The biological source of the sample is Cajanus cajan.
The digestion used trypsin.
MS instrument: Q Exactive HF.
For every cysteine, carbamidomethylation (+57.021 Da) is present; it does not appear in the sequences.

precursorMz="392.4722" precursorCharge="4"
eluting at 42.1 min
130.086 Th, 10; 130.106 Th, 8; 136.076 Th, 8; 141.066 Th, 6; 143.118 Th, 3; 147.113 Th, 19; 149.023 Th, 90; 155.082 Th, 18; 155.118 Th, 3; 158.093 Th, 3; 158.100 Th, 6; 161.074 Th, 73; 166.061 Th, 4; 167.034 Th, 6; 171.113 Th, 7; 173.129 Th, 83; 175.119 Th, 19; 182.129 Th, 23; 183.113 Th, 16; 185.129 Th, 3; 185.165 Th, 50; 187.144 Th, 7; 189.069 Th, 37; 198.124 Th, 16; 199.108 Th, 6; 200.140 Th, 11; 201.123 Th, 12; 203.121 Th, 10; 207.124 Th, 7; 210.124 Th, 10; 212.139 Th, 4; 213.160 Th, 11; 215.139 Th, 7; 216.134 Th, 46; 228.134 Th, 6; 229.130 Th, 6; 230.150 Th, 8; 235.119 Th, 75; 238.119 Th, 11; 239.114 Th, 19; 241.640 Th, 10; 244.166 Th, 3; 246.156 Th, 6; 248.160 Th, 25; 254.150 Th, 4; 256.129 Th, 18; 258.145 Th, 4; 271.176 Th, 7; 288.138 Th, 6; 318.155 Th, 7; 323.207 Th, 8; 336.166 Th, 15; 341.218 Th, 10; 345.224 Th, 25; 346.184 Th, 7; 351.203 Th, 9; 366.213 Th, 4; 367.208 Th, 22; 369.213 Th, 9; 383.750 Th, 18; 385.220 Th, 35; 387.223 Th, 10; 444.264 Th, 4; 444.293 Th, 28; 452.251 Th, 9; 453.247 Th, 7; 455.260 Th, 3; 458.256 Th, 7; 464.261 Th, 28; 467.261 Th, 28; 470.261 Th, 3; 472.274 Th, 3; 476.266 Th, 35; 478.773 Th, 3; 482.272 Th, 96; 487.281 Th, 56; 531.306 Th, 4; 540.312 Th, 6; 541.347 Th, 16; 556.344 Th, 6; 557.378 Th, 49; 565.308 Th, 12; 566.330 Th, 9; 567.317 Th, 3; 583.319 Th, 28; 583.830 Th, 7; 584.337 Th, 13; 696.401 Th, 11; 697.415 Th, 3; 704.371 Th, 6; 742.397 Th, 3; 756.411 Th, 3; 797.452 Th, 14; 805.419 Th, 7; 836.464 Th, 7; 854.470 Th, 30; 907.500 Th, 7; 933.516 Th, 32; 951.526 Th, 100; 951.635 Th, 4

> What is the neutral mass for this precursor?
Mass (neutral) 1565.860 Da, computed as (m/z − 1.00728) × 4.

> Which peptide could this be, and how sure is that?
GMVLSKPGTITPHTK - high, 99%

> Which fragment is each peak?
130.086 [y1-NH3], 147.113 [y1], 161.074 [a2], 189.069 [b2], 230.150 [y2-H2O], 238.119 [int. PGT-H2O], 241.640 [y4 2+], 248.160 [y2], 256.129 [int. PGT], 288.138 [b3], 318.155 [int. TPH-H2O], 336.166 [int. TPH], 367.208 [y3-H2O], 369.213 [int. PGTI], 385.220 [y3], 464.261 [y4-H2O], 467.261 [y9-H2O 2+], 470.261 [int. PGTIT], 476.266 [y9 2+], 482.272 [y4], 531.306 [y10-H2O 2+], 540.312 [y10 2+], 565.308 [y5-H2O], 567.317 [int. PGTITP], 583.319 [y5], 583.830 [y11 2+], 696.401 [y6], 797.452 [y7], 836.464 [y8-H2O], 854.470 [y8], 933.516 [y9-H2O], 951.526 [y9]
Likely interfering peptide: QVLVVAR, 2+, precursor 392.76. Ions: 175.119 [y1], 228.134 [b2], 246.156 [y2], 341.218 [b3], 345.224 [y3], 444.293 [y4], 557.378 [y5]